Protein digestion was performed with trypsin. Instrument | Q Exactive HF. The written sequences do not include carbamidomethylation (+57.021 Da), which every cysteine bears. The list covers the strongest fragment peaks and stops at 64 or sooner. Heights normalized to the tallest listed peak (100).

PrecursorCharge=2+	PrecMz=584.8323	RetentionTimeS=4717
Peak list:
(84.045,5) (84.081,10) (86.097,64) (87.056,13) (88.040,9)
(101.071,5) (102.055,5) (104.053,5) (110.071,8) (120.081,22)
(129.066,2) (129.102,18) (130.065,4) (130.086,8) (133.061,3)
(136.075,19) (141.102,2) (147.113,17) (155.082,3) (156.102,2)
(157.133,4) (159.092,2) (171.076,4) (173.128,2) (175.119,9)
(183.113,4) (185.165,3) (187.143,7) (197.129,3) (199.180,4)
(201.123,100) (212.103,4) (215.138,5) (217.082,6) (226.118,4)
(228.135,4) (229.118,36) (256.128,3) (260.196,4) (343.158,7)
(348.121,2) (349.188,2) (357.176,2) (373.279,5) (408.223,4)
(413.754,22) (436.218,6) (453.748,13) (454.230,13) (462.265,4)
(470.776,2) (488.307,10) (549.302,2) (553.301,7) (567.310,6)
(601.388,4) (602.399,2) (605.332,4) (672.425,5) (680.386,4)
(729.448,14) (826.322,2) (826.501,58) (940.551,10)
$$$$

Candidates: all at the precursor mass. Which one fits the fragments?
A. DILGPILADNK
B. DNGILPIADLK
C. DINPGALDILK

It is C, DINPGALDILK.

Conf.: very strong, 99%
Peak identities:
mz,ion
84.081,imm. K-NH3
86.097,imm. L/I
87.056,imm. N
88.040,a1
101.071,internal GA-CO
129.066,internal GA
129.102,y1-H2O
130.086,y1-NH3
147.113,y1
155.082,internal PG
201.123,a2
212.103,internal NP
226.118,internal PGA
228.135,internal IN
229.118,b2
260.196,y2
343.158,b3
357.176,internal GALD
373.279,y3
413.754,y8++
454.230,internal PGALD
462.265,y9-NH3++
470.776,y9++
488.307,y4
567.310,internal PGALDI
601.388,y5
672.425,y6
729.448,y7
826.501,y8
940.551,y9